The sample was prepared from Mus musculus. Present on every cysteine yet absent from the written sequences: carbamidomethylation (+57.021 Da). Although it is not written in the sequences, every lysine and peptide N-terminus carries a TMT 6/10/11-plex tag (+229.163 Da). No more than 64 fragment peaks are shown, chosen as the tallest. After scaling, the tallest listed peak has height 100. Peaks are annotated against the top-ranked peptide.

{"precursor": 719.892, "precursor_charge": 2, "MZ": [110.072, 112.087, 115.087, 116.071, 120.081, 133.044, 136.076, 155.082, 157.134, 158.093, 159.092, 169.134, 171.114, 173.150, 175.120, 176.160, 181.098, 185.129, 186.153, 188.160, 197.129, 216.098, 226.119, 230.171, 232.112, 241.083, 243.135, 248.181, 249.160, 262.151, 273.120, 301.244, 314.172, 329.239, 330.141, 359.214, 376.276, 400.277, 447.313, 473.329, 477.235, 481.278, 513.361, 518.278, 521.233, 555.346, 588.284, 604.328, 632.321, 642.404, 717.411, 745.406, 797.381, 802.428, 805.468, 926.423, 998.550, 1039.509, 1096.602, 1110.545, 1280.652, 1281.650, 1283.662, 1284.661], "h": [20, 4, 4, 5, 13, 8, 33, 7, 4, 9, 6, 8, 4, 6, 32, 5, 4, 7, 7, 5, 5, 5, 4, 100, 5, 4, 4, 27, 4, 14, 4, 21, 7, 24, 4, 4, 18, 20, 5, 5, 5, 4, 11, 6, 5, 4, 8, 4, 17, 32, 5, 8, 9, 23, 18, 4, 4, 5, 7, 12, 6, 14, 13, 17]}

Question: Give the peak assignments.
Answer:
175.120,y1
521.233,y5
797.381,y7
926.423,y8
1039.509,y9
1110.545,y10
329.239,b1
400.277,b2
513.361,b3
642.404,b4
805.468,b5
158.093,y1-NH3
273.120,y2-NH3
330.141,y3-NH3
301.244,a1
314.172,internal-ALE
477.235,internal-ALEY
112.087,Imm-R-NH3
136.076,Imm-Y
230.171,tag ion

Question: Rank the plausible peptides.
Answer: VALEYISSGN(deam)R
P(correct): 0.99

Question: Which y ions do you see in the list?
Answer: y1, y5, y7, y8, y9 and y10.

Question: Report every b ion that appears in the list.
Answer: b1, b2, b3, b4 and b5.

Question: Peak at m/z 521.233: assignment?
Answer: m/z 521.233 is due to y5, that is, the last 5 residues (SSGNR), charge 1+.